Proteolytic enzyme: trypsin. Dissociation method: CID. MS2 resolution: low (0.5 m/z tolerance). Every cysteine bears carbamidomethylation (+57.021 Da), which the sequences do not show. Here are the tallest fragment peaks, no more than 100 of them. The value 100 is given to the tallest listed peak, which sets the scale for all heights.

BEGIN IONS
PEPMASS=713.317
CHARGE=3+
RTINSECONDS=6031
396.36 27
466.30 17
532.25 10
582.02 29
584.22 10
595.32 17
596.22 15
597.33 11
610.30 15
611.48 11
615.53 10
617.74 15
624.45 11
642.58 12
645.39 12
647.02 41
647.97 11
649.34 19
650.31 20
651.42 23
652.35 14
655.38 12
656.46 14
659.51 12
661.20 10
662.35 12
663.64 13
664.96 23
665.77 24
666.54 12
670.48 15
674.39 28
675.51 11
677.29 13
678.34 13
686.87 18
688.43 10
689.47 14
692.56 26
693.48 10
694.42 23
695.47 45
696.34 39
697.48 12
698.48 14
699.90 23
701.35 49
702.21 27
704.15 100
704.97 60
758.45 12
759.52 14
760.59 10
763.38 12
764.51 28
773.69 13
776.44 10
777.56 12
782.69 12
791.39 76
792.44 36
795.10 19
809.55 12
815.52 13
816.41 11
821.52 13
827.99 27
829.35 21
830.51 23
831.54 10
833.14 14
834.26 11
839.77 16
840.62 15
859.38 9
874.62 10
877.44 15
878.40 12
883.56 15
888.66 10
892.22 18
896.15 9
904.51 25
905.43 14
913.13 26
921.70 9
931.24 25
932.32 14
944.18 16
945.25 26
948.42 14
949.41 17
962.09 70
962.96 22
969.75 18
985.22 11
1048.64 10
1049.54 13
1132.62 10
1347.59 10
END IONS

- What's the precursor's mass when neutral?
  In daltons, 2136.929, from (m/z − 1.00728) × 3.

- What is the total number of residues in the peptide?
  19 amino acid residues.

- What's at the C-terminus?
  Lysine, written K.

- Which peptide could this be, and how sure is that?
    TNDEDMDGKVELPPGFMDK: firm

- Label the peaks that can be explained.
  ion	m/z
y6	694.42
y7	791.39
y10	1132.62
y12^2+	659.51
y14^2+	782.69
y17^2+	962.09
b11^2+	617.74
b12	1347.59
b12^2+	674.39
y8 or y16^2+	904.51
y7 iso1	792.44

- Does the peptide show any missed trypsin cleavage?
  1: after K9.